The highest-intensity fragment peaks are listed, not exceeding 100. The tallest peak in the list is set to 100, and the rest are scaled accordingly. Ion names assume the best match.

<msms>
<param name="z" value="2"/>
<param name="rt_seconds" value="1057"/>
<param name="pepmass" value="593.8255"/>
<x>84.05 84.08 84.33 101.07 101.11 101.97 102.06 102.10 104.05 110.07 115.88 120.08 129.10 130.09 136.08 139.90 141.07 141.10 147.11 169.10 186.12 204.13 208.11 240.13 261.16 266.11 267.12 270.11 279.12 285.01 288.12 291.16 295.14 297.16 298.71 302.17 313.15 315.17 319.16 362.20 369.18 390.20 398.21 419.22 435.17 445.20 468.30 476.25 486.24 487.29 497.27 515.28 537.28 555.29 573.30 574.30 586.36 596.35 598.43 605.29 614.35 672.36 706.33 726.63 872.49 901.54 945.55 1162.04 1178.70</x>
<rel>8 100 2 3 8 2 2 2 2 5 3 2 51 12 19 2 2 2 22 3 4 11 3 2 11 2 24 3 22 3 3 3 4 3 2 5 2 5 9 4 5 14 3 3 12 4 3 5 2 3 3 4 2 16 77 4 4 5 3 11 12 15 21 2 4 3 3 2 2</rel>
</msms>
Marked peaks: K-NH3 immonium (84.08), y7 (573.30), y1-H2O (129.10), y1 (147.11), y7-H2O (555.29), y8 (672.36), b6 (614.35), y1-NH3 (130.09), y3 (261.16), y2 (204.13), a1 (101.11), E-H2O immonium (84.05), y6 (476.25), b3 (315.17), b6-H2O (596.35), b2 (186.12), b5 (515.28), a6 (586.36), y10 (872.49), y4 (362.20), GET-H2O internal (270.11), b3-H2O (297.16), b5-H2O (497.27), y5 (419.22), a5 (487.29), b4-H2O (398.21), b2-NH3 (169.10), GET internal (288.12), PGGT internal (313.15), E immonium (102.06)
Proposed sequence: KGETVVPGGTGGK - very strong, 99%
Modifications: none; Molecular formula: C50H87N15O18; Theoretical neutral mass: 1185.6354 Da; Mass error: +0.9 ppm; Protein match: Em-like protein GEA6 (EM6, Q02973); Location: 16-28

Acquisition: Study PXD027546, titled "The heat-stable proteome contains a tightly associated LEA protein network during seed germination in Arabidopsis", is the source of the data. The specimen is from Arabidopsis thaliana. The sample: strain: Col-0; genotype: wild type; extract: heat-stable protein fraction. Proteins were subjected to digestion with trypsin. MS instrument: Q Exactive HF | fragmentation: HCD.